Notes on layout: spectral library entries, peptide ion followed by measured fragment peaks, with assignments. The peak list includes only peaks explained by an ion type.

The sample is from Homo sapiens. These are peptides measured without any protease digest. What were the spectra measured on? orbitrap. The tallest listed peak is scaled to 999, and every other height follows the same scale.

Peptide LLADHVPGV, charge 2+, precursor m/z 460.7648
72.081 177 imm(V)
86.097 999 imm(L/I)
110.072 69 imm(H)
118.087 73 y1
127.088 11 int. PG-CO
155.082 37 int. PG
157.134 130 int. LA-CO
175.108 29 y2
185.129 67 int. LA
199.181 441 a2
209.140 12 int. HV-CO
227.176 98 b2
237.136 35 int. HV
253.093 26 int. DH
272.161 168 y3
324.131 347 int. ADH
352.164 50 int. DHV
371.233 13 y4
423.200 419 int. ADHV
437.213 43 int. LADH
508.290 65 y5
522.306 43 a5
550.301 55 b5
621.375 51 a6
649.371 37 b6
694.352 18 y7
Probability correct: 99%

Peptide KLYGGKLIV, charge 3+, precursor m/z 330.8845
72.081 999 imm(V)
84.082 600 imm(K-NH3)
86.097 663 imm(L/I)
101.108 44 a1
118.087 464 y1
136.076 296 imm(Y)
186.125 57 int. GK
214.191 13 a2
221.094 15 int. YG
224.177 47 b2-H2O
225.159 36 b2-NH3
242.187 93 b2
243.146 45 int. GGK
249.162 27 int. LY-CO
277.156 16 int. LY
299.209 22 int. GKL
356.230 115 int. GGKL
371.735 80 b7-H2O²⁺
387.238 41 b3-H2O
405.252 61 b3
406.210 59 int. YGGK
437.285 24 b8²⁺
462.273 31 b4
491.300 49 a5
501.282 135 b5-H2O
519.295 160 b5
630.366 19 b6-NH3
647.388 188 b6
732.483 150 a7
742.467 71 b7-H2O
760.474 229 b7
Probability correct: 99%

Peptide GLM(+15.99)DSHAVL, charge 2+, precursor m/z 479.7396
72.082 307 imm(V)
86.097 660 imm(L/I)
110.072 74 imm(H)
132.102 203 y1
143.118 999 a2
171.113 209 b2
209.104 34 int. HA
225.099 34 int. SH
231.172 43 y2
263.071 33 int. M(+15.99)D
296.135 40 int. SHA
329.137 106 b6²⁺
340.126 47 int. DSH
364.655 44 b7²⁺
395.206 30 int. SHAV
411.164 121 int. DSHA
439.271 39 y4
487.159 87 int. M(+15.99)DSH
526.302 39 y5
593.269 140 b6-CH4SO
629.274 80 a6
641.334 37 y6
657.268 125 b6
664.307 39 b7-CH4SO
724.366 40 y7-CH4SO
728.297 46 b7
788.362 35 y7
Probability correct: 99%

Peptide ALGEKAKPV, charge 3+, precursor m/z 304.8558
70.066 247 imm(P)
72.081 125 imm(V)
84.081 125 imm(K-NH3)
86.097 999 imm(L/I)
102.056 45 imm(E)
118.087 20 y1
143.119 25 int. LG-CO
157.134 588 a2
159.077 174 int. GE-CO
171.113 59 int. LG
185.129 65 b2
187.072 105 int. GE
200.140 123 int. KA
215.140 765 y2
240.135 73 int. EK-H2O
258.147 16 int. EK
300.155 21 int. LGE
328.235 126 int. KAK
329.184 20 int. EKA
336.209 18 y6²⁺
343.235 71 y3
386.203 182 int. GEKA
414.271 113 y4
425.288 25 int. KAKP
428.253 27 int. LGEK
481.279 24 b5-H2O
499.289 54 b5
525.340 157 y5-NH3
542.369 284 y5
653.398 137 y6-H2O
728.430 677 y7
841.516 287 y8
Probability correct: 99%